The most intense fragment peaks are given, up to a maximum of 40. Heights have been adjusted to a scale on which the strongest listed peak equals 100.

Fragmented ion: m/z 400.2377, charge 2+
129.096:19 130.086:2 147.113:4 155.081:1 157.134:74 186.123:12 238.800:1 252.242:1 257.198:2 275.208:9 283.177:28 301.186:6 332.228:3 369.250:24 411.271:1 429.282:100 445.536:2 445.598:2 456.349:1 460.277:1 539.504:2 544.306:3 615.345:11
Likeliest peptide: ALADPGKK, secure, 99%
Mods: none
Elemental formula: C35H62N10O11
Calculated monoisotopic mass: 798.4600 Da
Precursor mass error: +1.1 ppm
Protein match: Large ribosomal subunit protein bL12 (rplL, A0A0B7GZL7)
Residues: 66-73
Observed mass: 798.461 Da
Annotated peaks:
129.096 19 unknown
130.086 2 y1-NH3
147.113 4 y1
155.081 1 internal PG
157.134 74 a2
186.123 12 internal GK
238.800 1 unknown
252.242 1 unknown
257.198 2 y2-H2O
275.208 9 y2
283.177 28 internal PGK
301.186 6 unknown
332.228 3 y3
369.250 24 unknown
411.271 1 y4-H2O
429.282 100 y4
445.536 2 unknown
445.598 2 unknown
456.349 1 unknown
460.277 1 unknown
539.504 2 unknown
544.306 3 y5
615.345 11 y6

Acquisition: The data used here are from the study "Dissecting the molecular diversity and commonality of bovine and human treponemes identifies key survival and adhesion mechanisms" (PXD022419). Experimental condition: material: cell pellet. Protein digestion was performed with trypsin. Note that the instrument was Q Exactive.